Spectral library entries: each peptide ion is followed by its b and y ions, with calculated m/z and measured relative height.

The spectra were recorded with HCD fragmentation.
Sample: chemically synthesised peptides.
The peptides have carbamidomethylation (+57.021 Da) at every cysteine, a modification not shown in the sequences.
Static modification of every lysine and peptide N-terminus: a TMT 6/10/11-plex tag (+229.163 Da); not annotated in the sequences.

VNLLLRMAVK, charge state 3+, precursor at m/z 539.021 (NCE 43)
329.239	27	b1
376.276	100	y1
417.265	6	y5++
443.282	55	b2
469.821	22	b6++
473.807	5	y6++
475.344	47	y2
530.349	7	y7++
535.341	4	b7++
546.381	52	y3
556.366	93	b3
570.860	8	b8++
586.891	8	y8++
620.394	7	b9++
643.913	26	y9++
669.450	69	b4
677.422	52	y4
782.534	14	b5

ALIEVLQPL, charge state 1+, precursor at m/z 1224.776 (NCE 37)
229.155	3	y2
301.207	31	b1
414.291	53	b2
527.375	35	b3
656.418	100	b4
755.486	44	b5
868.570	15	b6
996.629	3	b7

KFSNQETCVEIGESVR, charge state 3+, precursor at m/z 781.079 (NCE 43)
175.119	100	y1
274.187	14	y2
294.218	23	b1++
361.219	52	y3
367.752	14	b2++
411.268	19	b3++
468.289	38	b4++
490.262	7	y4
532.319	38	b5++
547.283	36	y5
587.428	22	b1
596.840	41	b6++
647.364	17	b7++
660.367	45	y6
727.379	12	b8++
734.497	5	b2
789.410	21	y7
888.479	14	y8
935.571	13	b4
1048.509	8	y9
1149.557	8	y10

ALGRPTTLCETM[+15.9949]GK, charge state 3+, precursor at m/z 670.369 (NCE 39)
301.207	58	b1
314.211	44	b4++
341.194	4	y4++
376.276	35	y1
413.261	4	b6++
414.291	29	b2
433.297	100	y2
463.785	13	b7++
471.313	17	b3
520.327	15	b8++
580.333	8	y3
600.342	48	b9++
627.414	13	b4
664.863	50	b10++
681.380	12	y4
715.387	27	b11++
810.423	6	y5
1039.646	4	b8
1199.677	4	b9
1328.719	4	b10

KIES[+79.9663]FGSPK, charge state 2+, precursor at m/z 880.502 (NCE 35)
376.276	20	y1
473.328	100	y2
560.361	13	y3
587.428	54	b1
617.382	16	y4
700.512	19	b2
764.450	24	y5
829.555	27	b3
931.449	2	y6

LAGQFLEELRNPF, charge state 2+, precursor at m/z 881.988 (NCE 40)
166.086	2	y1
263.139	69	y2
343.254	100	b1
377.182	8	y3
414.291	53	b2
471.313	30	b3
533.283	15	y4
599.371	86	b4
646.367	59	y5
693.901	25	b10++
746.440	87	b5
750.922	9	b11++
775.410	24	y6
859.524	37	b6
904.452	9	y7
988.567	38	b7
1017.536	12	y8
1117.609	34	b8
1164.605	11	y9
1230.693	10	b9
1292.663	4	y10
1349.685	18	y11
1420.722	26	y12

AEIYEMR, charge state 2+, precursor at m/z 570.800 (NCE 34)
175.119	56	y1
301.207	11	b1
306.159	100	y2
430.250	33	b2
435.202	3	y3
543.334	42	b3
598.265	5	y4
706.397	32	b4
711.349	11	y5
835.440	61	b5
840.392	7	y6
966.480	10	b6

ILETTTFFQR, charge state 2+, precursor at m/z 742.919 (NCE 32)
175.119	44	y1
303.178	6	y2
343.254	69	b1
450.246	6	y3
456.338	32	b2
585.381	33	b3
597.314	8	y4
686.429	14	b4
698.362	7	y5
787.476	14	b5
799.410	10	y6
888.524	31	b6
900.457	37	y7
1029.500	36	y8
1035.592	26	b7
1142.584	100	y9
1182.661	17	b8
1310.719	18	b9

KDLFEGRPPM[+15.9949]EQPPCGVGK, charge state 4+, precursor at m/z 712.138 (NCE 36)
294.218	5	b1++
351.731	65	b2++
375.212	3	y5++
376.276	15	y1
408.273	9	b3++
423.739	24	y6++
433.297	64	y2
472.265	100	y7++
481.807	7	b4++
532.366	12	y3
546.329	12	b5++
574.839	3	b6++
587.428	3	b1
589.387	45	y4
592.324	14	b11+++
635.010	34	b12+++
652.890	12	b7++
667.361	9	b13+++
702.455	8	b2
749.418	32	y5
753.055	2	b15+++
771.386	2	y12++
805.085	2	b17+++
846.471	59	y6
877.948	2	y14++
887.982	13	b11++
943.523	34	y7
952.011	27	b12++
1016.003	2	y16++
1072.545	4	y17++
1091.650	5	b5
1157.590	3	b16++
1200.624	2	y9
1235.635	6	b18++